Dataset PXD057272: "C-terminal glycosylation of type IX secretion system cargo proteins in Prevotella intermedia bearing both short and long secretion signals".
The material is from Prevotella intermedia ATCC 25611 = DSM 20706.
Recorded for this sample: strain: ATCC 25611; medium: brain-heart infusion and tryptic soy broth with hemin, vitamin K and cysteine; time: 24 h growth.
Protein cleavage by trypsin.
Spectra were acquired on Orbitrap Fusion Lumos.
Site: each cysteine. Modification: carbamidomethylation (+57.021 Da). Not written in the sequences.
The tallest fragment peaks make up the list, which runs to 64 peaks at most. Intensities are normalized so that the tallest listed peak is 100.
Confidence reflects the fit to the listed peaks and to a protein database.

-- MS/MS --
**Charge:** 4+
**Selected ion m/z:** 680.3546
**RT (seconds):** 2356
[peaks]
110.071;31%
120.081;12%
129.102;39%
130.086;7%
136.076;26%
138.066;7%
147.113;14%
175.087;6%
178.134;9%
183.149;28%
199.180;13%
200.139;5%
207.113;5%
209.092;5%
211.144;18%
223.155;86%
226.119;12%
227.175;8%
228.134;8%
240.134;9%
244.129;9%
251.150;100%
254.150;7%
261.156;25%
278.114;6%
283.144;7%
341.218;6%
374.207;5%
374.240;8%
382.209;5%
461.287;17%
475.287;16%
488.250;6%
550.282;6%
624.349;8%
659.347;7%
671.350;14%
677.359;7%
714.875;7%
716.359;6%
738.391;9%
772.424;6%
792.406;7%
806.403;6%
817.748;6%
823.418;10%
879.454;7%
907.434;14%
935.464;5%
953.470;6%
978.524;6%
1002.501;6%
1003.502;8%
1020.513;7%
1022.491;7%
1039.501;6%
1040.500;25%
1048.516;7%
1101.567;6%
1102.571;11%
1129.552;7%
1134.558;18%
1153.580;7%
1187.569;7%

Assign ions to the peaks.
251.15 b2; 223.16 a2; 129.10 y1-H2O; 110.07 imm. H; 183.15 internal LP-CO; 136.08 imm. Y; 1040.50 y8; 261.16 y2; 211.14 internal LP; 461.29 b4; 475.29 y4; 147.11 y1; 120.08 imm. F; 823.42 y20^3; 244.13 y2-NH3; 738.39 b6; 624.35 b5; 228.13 internal NL; 374.24 y3; 1129.55 y18^2; 1022.49 y8-H2O; 130.09 y1-NH3; 1153.58 y9; 659.35 y5-H2O; 677.36 y5; 806.40 y6; 953.47 y7; 1039.50 y17-NH3^2; 716.36 internal PIYNLD; 488.25 internal PIYN; 278.11 internal YN; 200.14 internal NL-CO; 374.21 internal PIY; 935.46 y7-H2O

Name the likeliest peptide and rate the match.
HLPIYNLDKNNDKISFEW[+15.9949]TINK (confidence 90%)